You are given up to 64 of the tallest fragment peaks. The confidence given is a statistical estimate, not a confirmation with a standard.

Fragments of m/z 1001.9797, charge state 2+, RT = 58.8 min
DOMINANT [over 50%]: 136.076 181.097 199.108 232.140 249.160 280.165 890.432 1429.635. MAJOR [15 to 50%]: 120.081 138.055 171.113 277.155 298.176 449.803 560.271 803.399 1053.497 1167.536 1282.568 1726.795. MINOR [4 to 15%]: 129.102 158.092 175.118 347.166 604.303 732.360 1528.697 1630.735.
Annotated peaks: 175.118 [y(1) +R]; 232.140 [y(2) +G]; 347.166 [y(3) +D]; 604.303 [y(6) +SAV]; 732.360 [y(7) +Q]; 803.399 [y(8) +A]; 890.432 [y(9) +S]; 1053.497 [y(10) +Y]; 1167.536 [y(11) +N]; 1282.568 [y(12) +D]; 1429.635 [y(13) +F]; 1528.697 [y(14) +V]; 1726.795 [y(16) +PT]; 277.155 [b(2) +YI]; 158.092 [y(1)-NH3]; 249.160 [a(2)]; 171.113 [internal AV]; 181.097 [internal PT-H2O]; 199.108 [internal PT]; 280.165 [internal PTV-H2O]; 298.176 [internal PTV]; 560.271 [internal PTVFD]; 120.081 [Imm-F]; 136.076 [Imm-Y]
Leading candidate: YIPTVFDNYSAQSAVDGR
Chance of being right: 0.99
Elemental formula: C89H131N23O30
Matched intensity: 93%
Backbone bonds with an ion: 13 of 17
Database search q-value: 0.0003
Organism: Equus caballus
Observed mass: 2001.945 Da

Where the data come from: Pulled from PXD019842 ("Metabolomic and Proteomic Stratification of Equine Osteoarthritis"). Material from Equus caballus was analysed. Conditions of this sample: material: synovial fluid; extract: ProteoMiner depleted. Digestion of the proteins employed trypsin. What were the spectra measured on? Q Exactive.